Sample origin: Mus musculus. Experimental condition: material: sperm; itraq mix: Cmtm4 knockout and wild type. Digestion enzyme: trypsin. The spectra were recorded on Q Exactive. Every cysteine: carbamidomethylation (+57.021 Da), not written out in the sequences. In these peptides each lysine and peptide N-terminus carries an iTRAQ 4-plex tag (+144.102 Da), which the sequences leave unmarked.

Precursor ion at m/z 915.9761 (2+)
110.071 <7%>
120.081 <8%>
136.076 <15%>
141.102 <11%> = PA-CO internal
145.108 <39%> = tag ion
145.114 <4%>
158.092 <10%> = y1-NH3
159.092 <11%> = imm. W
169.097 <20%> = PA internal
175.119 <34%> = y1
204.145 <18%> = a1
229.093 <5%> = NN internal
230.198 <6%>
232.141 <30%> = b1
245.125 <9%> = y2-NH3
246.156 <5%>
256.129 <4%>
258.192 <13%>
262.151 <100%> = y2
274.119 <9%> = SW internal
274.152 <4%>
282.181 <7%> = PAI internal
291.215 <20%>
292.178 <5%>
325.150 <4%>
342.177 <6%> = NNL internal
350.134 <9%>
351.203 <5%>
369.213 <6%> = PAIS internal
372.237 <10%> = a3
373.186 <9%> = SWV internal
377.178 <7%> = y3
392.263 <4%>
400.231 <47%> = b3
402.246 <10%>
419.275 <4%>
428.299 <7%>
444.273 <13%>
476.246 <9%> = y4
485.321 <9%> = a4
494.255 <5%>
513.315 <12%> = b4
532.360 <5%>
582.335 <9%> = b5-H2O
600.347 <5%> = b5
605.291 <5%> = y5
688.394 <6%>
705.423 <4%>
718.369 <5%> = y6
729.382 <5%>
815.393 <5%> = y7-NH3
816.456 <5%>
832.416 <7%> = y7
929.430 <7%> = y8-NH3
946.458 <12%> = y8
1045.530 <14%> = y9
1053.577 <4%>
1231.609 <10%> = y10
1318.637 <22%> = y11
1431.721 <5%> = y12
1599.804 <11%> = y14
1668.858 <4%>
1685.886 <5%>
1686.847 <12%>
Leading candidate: SPAISWVNNLEVDSR (prob. 99%)
PTMs: only the fixed ones
Elemental formula: C77[13C]3H127N22[15N]O26
Precursor error: -0.9 ppm
Explained intensity: 73%
Protein: UDP-glucose:glycoprotein glucosyltransferase 1 (Uggt1, Q6P5E4)
Position in protein: 455-469
Protein's organism: Mus musculus
Neutral mass: 1829.938 Da